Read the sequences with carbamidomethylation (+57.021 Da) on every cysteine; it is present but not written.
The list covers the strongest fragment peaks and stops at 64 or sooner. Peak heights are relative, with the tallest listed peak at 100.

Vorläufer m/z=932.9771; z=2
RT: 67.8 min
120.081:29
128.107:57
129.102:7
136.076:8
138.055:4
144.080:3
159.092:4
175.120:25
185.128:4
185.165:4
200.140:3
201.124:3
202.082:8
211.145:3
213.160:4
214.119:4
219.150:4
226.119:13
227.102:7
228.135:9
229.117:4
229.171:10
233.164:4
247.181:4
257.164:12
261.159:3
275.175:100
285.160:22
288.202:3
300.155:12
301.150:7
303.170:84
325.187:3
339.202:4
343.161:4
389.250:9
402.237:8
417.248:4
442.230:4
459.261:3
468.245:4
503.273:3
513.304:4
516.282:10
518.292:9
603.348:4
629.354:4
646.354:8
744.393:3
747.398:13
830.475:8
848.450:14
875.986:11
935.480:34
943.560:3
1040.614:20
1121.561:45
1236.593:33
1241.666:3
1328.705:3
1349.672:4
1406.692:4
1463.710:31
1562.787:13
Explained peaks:
ion	m/z
y1 +R	175.120
y2 +L	288.202
y3 +T	389.250
y4 +E	518.292
y5 +Q	646.354
y6 +T	747.398
y7 +T	848.450
y8 +S	935.480
y8++	468.245
y9 +W	1121.561
y10 +D	1236.593
y11 +L	1349.672
y12 +G	1406.692
y13 +G	1463.710
y14 +V	1562.787
b2 +[+42.0106]-LF	303.170
b3 +V	402.237
b4 +G	459.261
b5 +G	516.282
b7 +LD	744.393
b2-H2O	285.160
a1	128.107
a2	275.175
int LD-CO	201.124
int VGG	214.119
int GGL	228.135
int LD	229.117
int GGLD	343.161
imm. F	120.081
imm. W	159.092
Suggested sequence: [+42.0106]-LFVGGLDWSTTQETLR
Conf.: 99%
Runners-up: -
Modifications: acetylation on the N-terminus | Mass error: +1.6 ppm | Matched intensity: 74% | Residues the ladder does not order: L1-F2

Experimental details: The analysed material came from Homo sapiens. Experimental condition: material: ejaculated spermatozoa. Digest: trypsin. For these spectra the fragmentation method was HCD.